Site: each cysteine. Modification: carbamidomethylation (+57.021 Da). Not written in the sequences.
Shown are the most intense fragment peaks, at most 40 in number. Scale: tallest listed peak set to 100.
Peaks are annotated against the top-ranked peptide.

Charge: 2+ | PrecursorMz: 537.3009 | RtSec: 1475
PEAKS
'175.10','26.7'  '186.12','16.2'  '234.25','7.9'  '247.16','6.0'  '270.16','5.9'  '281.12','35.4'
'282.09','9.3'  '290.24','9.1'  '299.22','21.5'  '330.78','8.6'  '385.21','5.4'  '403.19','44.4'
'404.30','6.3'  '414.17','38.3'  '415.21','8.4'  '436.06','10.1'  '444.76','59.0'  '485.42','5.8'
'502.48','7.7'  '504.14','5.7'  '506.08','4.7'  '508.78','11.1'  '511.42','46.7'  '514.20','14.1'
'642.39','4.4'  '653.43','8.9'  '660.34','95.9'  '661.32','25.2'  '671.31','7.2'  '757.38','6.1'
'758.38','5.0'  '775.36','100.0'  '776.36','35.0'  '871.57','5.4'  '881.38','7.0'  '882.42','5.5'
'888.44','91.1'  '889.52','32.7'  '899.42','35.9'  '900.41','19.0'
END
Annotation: 175.10 y1; 186.12 b2; 281.12 b3-H2O; 290.24 y2; 299.22 b3; 330.78 y5++; 385.21 y3-H2O; 403.19 y3; 404.30 y3 13C; 414.17 b4; 415.21 b4 13C; 444.76 y7++; 508.78 y8++; 514.20 y4-H2O; 642.39 y5-H2O; 653.43 b6-H2O; 660.34 y5; 661.32 y5 13C; 671.31 b6; 757.38 y6-H2O; 775.36 y6; 776.36 y6 13C; 881.38 b8-H2O; 888.44 y7; 889.52 y7 13C; 899.42 b8; 900.41 b8 13C
Candidate peptides:
#1 GKLDKELDR (99%)
Modifications: none
Error: -0.4 ppm
Residues the ladder does not order: K5-E6

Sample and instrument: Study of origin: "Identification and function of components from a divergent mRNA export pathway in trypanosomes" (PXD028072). The sample was taken from Trypanosoma cruzi Dm28c. The sample: strain: Dm28c; treatment: pull-down bait TcSub2. Protease used: trypsin. MS/MS acquired on LTQ Orbitrap XL ETD. Low-resolution MS/MS; allow 0.5 m/z on fragment masses.